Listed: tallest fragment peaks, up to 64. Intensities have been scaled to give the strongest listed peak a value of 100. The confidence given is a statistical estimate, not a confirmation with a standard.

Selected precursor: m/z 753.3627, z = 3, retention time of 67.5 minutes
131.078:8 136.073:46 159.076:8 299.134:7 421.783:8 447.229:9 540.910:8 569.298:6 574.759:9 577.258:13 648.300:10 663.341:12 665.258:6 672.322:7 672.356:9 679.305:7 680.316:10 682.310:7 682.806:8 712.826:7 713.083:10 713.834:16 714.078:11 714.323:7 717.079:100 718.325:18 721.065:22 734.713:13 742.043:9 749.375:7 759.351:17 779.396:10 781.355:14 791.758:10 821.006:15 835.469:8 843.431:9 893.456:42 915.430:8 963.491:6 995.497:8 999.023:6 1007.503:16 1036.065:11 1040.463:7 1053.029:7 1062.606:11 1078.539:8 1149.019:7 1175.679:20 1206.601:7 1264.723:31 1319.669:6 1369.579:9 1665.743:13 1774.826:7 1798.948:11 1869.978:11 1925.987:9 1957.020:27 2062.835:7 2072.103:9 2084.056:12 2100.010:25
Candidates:
1. SASAGLDTVVLQANPNYWVSK plus a calcium ion in place of two protons (+37.947 Da), site not determined (confidence 40%)
Identified fragments:
m/z 136.073: imm(Y)
m/z 159.076: b2+
m/z 299.134: b4-H2O+
m/z 447.229: y7++
m/z 893.456: y7+
m/z 1007.503: y8+
m/z 1078.539: y9+
m/z 1206.601: y10+
m/z 1319.669: y11+
m/z 2100.010: y19+

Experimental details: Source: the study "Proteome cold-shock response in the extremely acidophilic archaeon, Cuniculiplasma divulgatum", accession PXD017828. Sample species: Cuniculiplasma divulgatum. Recorded for this sample: strain: S5 (JCM 30642T); material: cells; medium: modified DSMZ medium 88. Proteolytic enzyme: trypsin.